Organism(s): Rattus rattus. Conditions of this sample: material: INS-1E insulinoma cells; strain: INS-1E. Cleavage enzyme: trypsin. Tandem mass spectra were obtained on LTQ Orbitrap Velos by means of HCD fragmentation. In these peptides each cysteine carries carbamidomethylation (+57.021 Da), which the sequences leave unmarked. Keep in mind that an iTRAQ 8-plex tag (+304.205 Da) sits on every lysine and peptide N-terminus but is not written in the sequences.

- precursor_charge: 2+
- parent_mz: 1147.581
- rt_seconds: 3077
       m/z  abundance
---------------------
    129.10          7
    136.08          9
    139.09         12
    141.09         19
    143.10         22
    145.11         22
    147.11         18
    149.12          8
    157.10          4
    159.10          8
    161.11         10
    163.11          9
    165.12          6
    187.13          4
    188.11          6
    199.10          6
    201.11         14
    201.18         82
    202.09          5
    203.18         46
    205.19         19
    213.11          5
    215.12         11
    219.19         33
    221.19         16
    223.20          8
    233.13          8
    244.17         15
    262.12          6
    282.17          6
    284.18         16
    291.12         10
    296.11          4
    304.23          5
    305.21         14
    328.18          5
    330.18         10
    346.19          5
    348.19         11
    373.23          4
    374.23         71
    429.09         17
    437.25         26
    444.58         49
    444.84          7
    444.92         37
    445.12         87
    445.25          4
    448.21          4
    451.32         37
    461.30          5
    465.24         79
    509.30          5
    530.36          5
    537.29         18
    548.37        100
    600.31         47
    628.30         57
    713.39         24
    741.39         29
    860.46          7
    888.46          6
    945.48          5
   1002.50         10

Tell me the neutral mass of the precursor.
The neutral mass is 2293.147 Da, from (m/z − 1.00728) × 2.

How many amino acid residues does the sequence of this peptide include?
Peptide length = 15 residues.

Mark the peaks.
451.32 (y1 +K), 548.37 (y2 +P), 465.24 (b1 +C), 628.30 (b2 +Y), 741.39 (b3 +L), 888.46 (b4 +F), 945.48 (b5 +G), 1002.50 (b6 +G), 530.36 (y2-H2O), 437.25 (a1), 600.31 (a2), 713.39 (a3), 860.46 (a4), 262.12 (internal FGG), 136.08 (Imm-Y), 305.21 (cleaved tag)

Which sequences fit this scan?
CYLFGGLANDSEDPK, confident, 99%